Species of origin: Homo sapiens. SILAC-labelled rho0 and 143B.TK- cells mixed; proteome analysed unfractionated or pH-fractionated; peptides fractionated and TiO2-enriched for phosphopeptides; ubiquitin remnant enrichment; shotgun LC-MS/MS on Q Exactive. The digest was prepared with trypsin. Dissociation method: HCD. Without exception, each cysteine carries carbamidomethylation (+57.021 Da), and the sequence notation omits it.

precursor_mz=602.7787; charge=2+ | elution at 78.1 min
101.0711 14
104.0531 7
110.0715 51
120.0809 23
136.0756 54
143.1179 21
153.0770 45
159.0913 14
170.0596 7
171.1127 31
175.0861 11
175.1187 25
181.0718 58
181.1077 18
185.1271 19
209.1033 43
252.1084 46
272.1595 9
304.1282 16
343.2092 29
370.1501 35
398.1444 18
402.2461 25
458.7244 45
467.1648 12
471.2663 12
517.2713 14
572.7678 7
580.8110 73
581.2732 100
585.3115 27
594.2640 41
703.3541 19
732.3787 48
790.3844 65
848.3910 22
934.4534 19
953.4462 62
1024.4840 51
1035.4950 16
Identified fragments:
175.1187,y1 +R
402.2461,y3 +IN
517.2713,y4 +D
703.3541,y5 +W
790.3844,y6 +S
953.4462,y7 +Y
1024.4840,y8 +A
181.0718,b1 +[+43.0058]-H
252.1084,b2 +A
153.0770,a1
594.2640,parent-NH3²⁺
110.0715,H immonium
136.0756,Y immonium
159.0913,W immonium
Plausible peptides:
#1 [+43.0058]-HAYSWDINR (0.99)
Elemental formula: C53H73N17O16 | Error: +0.6 ppm | Explained intensity: 46% | Backbone bonds with an ion: 7 of 8 | Protein: Nuclear pore complex protein Nup133 (NUP133, Q8WUM0) | Taxon: Homo sapiens | Neutral mass: 1203.543 Da | Residues whose order the peaks leave open: I7-N8